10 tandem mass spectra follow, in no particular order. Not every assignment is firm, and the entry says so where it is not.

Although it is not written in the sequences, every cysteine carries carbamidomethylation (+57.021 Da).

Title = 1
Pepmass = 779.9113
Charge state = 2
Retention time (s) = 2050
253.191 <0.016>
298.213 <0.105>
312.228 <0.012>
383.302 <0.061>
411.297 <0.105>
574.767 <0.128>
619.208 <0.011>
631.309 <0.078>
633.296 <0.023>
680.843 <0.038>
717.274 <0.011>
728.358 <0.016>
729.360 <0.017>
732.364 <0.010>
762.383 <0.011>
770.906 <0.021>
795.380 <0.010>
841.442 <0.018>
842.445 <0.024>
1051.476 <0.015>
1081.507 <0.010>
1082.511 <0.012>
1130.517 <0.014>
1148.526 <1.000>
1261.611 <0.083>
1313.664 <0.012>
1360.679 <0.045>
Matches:
* VVVIPTDEESMIAR 90%
Molecular formula: C67H115N17O23S | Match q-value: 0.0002 | Organism: Staphylococcus aureus
Peak identities:
1051.476,y9
1148.526,y10 +P
574.767,y10++
1261.611,y11 +I
631.309,y11++
1360.679,y12 +V
680.843,y12++
298.213,b3 +VVV
411.297,b4 +I
1313.664,b12
1130.517,y10-H2O
383.302,a4
770.906,precursor-H2O++
312.228,internal VVI

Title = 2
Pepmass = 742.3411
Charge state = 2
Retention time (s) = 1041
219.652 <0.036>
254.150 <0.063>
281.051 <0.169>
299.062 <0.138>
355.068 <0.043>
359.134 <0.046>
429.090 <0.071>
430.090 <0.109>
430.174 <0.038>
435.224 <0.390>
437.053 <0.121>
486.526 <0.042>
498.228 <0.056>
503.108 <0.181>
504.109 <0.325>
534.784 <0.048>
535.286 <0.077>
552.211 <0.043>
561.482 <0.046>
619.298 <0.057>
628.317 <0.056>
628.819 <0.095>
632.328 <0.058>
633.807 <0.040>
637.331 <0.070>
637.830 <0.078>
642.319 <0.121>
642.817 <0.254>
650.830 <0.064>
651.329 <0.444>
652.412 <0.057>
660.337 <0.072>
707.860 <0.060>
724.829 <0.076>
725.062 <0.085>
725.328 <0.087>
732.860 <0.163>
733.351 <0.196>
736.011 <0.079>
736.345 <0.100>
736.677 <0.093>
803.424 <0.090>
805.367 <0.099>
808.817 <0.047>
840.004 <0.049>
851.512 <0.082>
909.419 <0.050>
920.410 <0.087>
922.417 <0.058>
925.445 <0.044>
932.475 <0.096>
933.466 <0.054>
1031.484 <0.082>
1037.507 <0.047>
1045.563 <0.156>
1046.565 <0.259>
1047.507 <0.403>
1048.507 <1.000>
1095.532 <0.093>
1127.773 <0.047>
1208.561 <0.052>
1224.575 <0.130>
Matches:
* MQEYESQQAEIK 90%
Molecular formula: C62H98N16O24S | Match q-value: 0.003
Peak identities:
803.424,y7
932.475,y8 +E
1095.532,y9 +Y
1224.575,y10 +E
552.211,b4

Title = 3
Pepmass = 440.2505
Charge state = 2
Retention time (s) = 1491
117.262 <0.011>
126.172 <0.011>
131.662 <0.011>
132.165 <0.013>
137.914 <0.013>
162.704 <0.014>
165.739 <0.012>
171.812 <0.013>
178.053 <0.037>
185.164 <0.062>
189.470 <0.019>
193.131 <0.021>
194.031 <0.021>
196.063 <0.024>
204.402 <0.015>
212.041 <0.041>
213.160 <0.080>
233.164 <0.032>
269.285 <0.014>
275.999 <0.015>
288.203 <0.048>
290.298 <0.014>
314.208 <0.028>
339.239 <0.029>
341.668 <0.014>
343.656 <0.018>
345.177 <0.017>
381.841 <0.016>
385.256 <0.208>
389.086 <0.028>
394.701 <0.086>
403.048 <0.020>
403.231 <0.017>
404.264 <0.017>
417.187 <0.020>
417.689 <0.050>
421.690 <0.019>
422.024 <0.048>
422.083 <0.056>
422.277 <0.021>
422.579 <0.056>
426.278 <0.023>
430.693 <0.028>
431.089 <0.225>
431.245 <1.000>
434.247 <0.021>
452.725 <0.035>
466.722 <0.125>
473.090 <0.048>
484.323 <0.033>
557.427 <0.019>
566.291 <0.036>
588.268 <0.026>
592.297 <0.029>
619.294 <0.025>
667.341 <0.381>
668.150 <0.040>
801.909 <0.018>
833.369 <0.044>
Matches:
* VLTYDLR 45%
* VITYDLR 45%
Leucine and isoleucine cannot be told apart here.
Peak identities for the first candidate:
288.203,y2 +LR
403.231,y3 +D
566.291,y4 +Y
667.341,y5 +T
213.160,b2 +VL
314.208,b3 +T
592.297,b5 +YD
185.164,a2
431.245,precursor-H2O++

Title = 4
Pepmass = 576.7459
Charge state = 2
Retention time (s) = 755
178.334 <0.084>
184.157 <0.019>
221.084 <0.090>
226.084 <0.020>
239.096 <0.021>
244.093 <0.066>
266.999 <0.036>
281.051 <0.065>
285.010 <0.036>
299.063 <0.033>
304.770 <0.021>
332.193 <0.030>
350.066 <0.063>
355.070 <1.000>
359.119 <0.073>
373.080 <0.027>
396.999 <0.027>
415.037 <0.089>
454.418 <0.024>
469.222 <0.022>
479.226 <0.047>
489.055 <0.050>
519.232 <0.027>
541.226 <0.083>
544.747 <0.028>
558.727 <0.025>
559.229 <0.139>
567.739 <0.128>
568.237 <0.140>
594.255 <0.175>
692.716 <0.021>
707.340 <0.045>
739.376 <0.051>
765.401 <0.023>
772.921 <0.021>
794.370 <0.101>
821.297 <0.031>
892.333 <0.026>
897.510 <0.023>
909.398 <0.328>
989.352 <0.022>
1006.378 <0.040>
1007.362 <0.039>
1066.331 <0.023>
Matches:
* DQDSIDM(ox)ANK 99%
Molecular formula: C44H73N13O21S | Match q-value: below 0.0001 | Organism: Staphylococcus aureus
Peak identities:
332.193,y3 +ANK
479.226,y4 +M(ox)
594.255,y5 +D
707.340,y6 +I
794.370,y7 +S
909.398,y8 +D
519.232,y9++ +Q
244.093,b2 +DQ
359.119,b3 +D
821.297,b7
892.333,b8 +A
1006.378,b9 +N
226.084,b2-H2O
541.226,b5-H2O
989.352,b9-NH3
544.747,precursor-CH4SO++
567.739,precursor-H2O++
568.237,precursor-NH3++

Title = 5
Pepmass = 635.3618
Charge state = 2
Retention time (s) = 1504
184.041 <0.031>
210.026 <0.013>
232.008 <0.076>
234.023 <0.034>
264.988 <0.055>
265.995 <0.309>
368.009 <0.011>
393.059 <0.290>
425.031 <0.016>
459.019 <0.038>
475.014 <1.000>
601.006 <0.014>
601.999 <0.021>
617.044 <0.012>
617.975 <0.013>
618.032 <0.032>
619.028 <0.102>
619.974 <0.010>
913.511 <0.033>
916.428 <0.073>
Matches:
* TGVVPIGSNAGGIK 60%
* another sequence or form 40%
Peak identities:
913.511,y10

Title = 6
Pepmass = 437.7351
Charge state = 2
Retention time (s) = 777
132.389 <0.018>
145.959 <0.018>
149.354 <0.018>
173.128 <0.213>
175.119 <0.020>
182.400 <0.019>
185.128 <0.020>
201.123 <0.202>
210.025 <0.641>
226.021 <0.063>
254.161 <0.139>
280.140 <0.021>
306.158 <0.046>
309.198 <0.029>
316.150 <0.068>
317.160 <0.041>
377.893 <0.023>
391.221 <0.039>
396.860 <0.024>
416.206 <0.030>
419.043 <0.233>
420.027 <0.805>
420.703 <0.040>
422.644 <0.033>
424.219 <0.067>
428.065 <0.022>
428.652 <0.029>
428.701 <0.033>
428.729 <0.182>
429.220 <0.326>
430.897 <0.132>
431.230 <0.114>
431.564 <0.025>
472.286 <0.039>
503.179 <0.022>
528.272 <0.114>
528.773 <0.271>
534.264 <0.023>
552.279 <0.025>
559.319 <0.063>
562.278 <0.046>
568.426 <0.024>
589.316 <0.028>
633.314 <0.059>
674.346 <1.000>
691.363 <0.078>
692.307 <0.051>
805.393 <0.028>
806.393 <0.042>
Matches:
* TVDSPTVR 90%
Molecular formula: C36H63N11O14 | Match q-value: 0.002
Peak identities:
175.119,y1 +R
472.286,y4 +PTV
559.319,y5 +S
674.346,y6 +D
201.123,b2 +TV
316.150,b3 +D
173.128,a2
428.729,precursor-H2O++
429.220,precursor-NH3++

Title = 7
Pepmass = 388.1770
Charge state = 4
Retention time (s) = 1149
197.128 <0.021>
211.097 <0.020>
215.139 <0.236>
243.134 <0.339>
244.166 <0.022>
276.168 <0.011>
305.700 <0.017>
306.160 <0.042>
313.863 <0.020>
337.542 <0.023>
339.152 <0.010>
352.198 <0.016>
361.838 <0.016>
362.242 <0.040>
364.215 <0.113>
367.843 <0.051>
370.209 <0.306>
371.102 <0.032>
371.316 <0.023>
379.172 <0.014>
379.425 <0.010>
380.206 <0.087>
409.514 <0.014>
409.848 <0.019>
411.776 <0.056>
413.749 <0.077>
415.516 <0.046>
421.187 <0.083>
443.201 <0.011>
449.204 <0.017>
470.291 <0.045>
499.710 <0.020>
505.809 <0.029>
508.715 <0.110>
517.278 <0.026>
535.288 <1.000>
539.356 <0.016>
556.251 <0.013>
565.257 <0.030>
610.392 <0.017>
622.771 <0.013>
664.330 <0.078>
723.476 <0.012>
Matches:
* GFSYHHDATLDMR 90%
Molecular formula: C67H96N20O21S | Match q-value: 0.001 | Organism: Staphylococcus aureus
Peak identities:
306.160,y2 +MR
421.187,y3 +D
211.097,y3++
449.204,y11+++
508.715,b9++
565.257,b10++ +L
622.771,b11++ +D
415.516,b11+++
499.710,b9-H2O++
556.251,b10-H2O++

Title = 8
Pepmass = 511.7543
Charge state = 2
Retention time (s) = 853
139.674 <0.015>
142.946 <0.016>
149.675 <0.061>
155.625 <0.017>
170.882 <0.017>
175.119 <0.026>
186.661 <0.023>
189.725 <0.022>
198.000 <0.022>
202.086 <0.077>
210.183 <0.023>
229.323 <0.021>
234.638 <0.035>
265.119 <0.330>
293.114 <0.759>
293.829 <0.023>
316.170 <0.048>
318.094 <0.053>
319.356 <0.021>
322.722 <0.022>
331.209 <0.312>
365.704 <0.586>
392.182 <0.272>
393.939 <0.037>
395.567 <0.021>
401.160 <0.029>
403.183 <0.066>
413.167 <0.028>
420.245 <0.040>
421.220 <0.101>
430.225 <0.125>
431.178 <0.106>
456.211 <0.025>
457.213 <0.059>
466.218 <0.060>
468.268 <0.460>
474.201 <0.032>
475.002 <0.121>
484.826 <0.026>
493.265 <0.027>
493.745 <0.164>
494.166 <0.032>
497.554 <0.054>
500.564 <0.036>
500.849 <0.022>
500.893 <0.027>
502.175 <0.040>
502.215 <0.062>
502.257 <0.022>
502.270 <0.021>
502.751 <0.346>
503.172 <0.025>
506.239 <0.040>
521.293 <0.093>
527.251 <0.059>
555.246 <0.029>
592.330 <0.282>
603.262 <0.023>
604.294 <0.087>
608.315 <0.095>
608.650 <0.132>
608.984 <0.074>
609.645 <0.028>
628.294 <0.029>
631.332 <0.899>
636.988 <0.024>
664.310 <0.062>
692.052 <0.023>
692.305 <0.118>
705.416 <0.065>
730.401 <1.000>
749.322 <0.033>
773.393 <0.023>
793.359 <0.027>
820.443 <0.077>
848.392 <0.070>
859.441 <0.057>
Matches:
* YEVYHGVR 99%
Molecular formula: C47H67N13O13 | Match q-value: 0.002 | Organism: Staphylococcus aureus
Peak identities:
175.119,y1 +R
331.209,y3 +GV
468.268,y4 +H
234.638,y4++
631.332,y5 +Y
316.170,y5++
730.401,y6 +V
365.704,y6++
859.441,y7 +E
430.225,y7++
293.114,b2 +YE
392.182,b3 +V
555.246,b4 +Y
692.305,b5 +H
749.322,b6 +G
848.392,b7 +V
421.220,y7-H2O++
265.119,a2
527.251,a4
664.310,a5
502.751,precursor-H2O++

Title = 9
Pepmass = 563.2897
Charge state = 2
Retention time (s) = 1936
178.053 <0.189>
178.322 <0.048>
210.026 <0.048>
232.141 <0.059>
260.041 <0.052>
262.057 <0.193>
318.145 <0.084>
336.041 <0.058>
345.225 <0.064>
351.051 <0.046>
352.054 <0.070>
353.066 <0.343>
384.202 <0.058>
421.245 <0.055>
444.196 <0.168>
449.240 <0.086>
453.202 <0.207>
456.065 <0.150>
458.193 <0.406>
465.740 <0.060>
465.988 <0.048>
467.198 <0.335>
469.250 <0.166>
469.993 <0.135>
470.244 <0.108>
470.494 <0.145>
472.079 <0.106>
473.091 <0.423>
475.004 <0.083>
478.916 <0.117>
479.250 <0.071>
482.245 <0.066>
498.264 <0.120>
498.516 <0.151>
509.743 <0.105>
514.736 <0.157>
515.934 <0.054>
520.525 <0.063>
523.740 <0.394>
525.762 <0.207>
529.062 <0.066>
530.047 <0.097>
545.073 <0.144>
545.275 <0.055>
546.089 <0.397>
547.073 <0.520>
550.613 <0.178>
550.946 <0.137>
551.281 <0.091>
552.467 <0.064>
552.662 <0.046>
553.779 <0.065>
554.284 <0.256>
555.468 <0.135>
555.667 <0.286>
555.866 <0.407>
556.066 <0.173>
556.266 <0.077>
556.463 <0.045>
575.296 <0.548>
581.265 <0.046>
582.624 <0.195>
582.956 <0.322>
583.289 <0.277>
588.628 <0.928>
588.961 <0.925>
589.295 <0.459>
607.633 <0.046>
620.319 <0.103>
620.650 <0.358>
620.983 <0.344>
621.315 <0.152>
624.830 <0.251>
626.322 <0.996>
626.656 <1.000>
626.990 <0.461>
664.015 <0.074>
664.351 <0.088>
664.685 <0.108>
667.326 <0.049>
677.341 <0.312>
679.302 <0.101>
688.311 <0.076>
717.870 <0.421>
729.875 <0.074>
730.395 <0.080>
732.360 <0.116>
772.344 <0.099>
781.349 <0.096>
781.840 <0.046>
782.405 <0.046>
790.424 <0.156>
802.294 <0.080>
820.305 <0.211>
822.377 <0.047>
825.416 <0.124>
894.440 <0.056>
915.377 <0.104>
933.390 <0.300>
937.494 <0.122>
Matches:
* STFINSMIGR 90%
Molecular formula: C48H80N14O15S | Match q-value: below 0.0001 | Organism: Staphylococcus aureus
Peak identities:
232.141,y2 +GR
345.225,y3 +I
677.341,y6 +NSM
790.424,y7 +I
937.494,y8 +F
469.250,y8++
449.240,b4
781.349,b7 +NSM
894.440,b8 +I
318.145,b3-H2O
545.275,b5-H2O
421.245,a4
554.284,precursor-H2O++

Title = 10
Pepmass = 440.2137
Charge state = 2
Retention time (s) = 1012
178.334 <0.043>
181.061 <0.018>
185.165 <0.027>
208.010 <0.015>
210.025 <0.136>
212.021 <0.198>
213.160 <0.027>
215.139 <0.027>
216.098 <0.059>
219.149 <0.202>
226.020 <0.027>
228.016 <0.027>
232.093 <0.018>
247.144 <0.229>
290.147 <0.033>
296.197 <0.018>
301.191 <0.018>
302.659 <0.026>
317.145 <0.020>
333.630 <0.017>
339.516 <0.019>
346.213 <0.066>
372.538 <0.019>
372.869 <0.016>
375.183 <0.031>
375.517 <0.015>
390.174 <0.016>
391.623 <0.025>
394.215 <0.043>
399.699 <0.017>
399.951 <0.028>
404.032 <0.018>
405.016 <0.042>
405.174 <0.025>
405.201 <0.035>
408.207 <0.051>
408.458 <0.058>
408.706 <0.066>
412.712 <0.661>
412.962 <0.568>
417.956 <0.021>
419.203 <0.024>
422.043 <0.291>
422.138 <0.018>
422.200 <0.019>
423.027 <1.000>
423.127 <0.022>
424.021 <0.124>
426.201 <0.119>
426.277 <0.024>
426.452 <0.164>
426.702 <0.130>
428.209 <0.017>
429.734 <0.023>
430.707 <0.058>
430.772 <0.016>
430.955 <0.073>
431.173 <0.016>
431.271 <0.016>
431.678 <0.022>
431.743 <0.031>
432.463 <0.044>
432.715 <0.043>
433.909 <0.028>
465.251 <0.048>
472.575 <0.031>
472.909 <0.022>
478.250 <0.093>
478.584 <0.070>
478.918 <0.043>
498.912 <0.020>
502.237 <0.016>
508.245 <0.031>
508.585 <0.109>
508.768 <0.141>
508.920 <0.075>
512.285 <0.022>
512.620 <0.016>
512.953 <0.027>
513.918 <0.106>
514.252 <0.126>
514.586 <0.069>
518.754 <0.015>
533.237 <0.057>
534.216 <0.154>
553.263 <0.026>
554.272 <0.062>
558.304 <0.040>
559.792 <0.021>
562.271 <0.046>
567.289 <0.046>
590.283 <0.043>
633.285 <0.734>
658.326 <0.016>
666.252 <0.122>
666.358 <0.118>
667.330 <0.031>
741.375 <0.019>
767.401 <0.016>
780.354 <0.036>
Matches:
* VFVEDDR 98%
Molecular formula: C38H58N10O14 | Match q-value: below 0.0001
Peak identities:
290.147,y2 +DR
405.174,y3 +D
534.216,y4 +E
633.285,y5 +V
317.145,y5++
780.354,y6 +F
247.144,b2 +VF
346.213,b3 +V
590.283,b5 +ED
219.149,a2

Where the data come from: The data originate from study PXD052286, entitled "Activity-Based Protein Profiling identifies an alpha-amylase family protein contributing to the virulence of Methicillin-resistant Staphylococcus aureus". The sample is from Staphylococcus aureus. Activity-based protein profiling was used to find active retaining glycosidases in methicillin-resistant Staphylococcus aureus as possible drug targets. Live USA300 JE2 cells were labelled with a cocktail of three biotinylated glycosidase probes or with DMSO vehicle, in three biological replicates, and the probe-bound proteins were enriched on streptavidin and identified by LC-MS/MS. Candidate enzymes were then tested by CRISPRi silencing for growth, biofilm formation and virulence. Live cells labelled with biotinylated probes (2 µM) or DMSO, lysed in RIPA, streptavidin enrichment, on-bead trypsin digestion, C18 cleanup; nanoLC C18 60 min gradient, Orbitrap Exploris 480 DDA Top20; Proteome Discoverer 2.5. Conditions of this sample: strain: USA300 JE2; material: cells; medium: tryptic soy agar with 100 mM MgCl2; time: 24 h growth; extract: streptavidin enrichment of probe-labelled proteins. Digestion of the proteins employed trypsin. Precursors were fragmented using CID.